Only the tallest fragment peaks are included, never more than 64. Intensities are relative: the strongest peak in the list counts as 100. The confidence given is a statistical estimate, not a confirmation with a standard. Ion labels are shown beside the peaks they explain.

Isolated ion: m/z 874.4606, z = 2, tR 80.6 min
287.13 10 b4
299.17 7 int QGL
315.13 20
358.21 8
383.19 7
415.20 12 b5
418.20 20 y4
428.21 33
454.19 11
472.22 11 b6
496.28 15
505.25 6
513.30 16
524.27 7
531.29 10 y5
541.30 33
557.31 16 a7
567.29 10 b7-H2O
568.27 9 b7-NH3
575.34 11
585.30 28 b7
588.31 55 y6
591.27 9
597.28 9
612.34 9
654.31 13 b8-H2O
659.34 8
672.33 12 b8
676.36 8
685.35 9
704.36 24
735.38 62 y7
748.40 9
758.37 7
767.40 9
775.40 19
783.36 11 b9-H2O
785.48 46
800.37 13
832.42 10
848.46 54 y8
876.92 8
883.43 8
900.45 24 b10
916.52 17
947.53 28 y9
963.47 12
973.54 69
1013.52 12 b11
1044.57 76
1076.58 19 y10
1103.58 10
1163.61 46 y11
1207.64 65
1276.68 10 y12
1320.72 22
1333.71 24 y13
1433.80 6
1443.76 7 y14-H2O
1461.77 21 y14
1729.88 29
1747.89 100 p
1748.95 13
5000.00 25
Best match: SGAAQGLSEVIFGLGADR
Match confidence: secure, 99%
Competing matches: none in contention
Elemental formula: C75H122N22O26; Monoisotopic mass: 1746.8901 Da; Matched intensity: 47%; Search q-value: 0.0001; Neutral mass: 1746.907 Da

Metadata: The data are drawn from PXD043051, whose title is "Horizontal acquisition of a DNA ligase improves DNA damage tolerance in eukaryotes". Sample species: Adineta vaga. Experimental condition: material: whole animal soluble protein extract. Enzymatic digestion was performed using trypsin. Run on timsTOF Pro.